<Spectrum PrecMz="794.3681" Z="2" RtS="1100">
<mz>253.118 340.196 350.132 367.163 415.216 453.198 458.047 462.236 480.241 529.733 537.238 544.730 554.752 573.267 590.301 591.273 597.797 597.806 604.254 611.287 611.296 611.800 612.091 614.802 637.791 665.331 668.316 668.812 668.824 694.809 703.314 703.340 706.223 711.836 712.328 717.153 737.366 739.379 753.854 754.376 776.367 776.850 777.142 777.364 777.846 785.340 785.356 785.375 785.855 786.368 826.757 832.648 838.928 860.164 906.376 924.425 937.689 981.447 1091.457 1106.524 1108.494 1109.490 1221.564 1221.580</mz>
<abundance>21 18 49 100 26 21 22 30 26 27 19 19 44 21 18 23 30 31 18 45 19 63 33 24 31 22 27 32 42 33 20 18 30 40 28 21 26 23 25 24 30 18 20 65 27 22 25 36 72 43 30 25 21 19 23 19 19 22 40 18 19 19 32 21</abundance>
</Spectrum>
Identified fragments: {"253.118": "y2 +SF", "367.163": "y3 +N", "480.241": "y4 +L", "665.331": "b6", "1108.494": "b10", "554.752": "b10^2+", "1221.580": "b11 +L", "611.287": "b11^2+", "668.316": "b12^2+ +N", "711.836": "b13^2+ +S", "350.132": "y3-NH3", "462.236": "y4-H2O", "340.196": "b3-H2O", "590.301": "b5-H2O", "591.273": "b5-NH3", "776.367": "b7-H2O", "906.376": "b8-NH3", "453.198": "b8-H2O^2+", "1091.457": "b10-NH3", "703.314": "b13-NH3^2+", "785.356": "prec-H2O^2+", "785.855": "prec-NH3^2+", "668.824": "b12^2+ 13C", "1109.490": "b10 13C"}
Matches:
  QTKSYGEEGQLNSF | 90%
Modified residues: none
Chemical formula: C68H102N18O26
Error: +0.2 ppm
Explained intensity: 42%
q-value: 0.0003
Measured neutral mass: 1586.722 Da
Order taken from the database: Q1-G6, E7-Q10

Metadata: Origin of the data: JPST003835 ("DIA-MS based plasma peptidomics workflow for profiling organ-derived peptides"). The sample analysed here came from Mus musculus. Recorded for this sample: material: muscle; extract: endogenous peptide extract. No protease step here; the peptides were measured undigested. MS/MS acquired on timsTOF HT.